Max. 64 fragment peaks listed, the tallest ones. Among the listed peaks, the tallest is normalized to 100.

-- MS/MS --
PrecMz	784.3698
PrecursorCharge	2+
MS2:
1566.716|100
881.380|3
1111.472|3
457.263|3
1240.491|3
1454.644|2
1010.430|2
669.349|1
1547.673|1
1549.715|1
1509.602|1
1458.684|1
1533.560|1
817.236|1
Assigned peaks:
b3: 457.26
b5-H2O: 669.35
y7: 881.38
y8: 1010.43
y9: 1111.47
y10: 1240.49
y11: 1454.64
First choice: IK[hydroxyisobutyryl]ETEC[Carbamidomethyl]TSTQER (confidence 40%)

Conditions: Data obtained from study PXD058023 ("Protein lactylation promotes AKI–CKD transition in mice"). organism=Mus musculus. The digest was prepared with trypsin. The instrument in this experiment was timsTOF Pro. These are deconvoluted peaks, so an ion of higher charge, the precursor included, can appear at its 1+ m/z.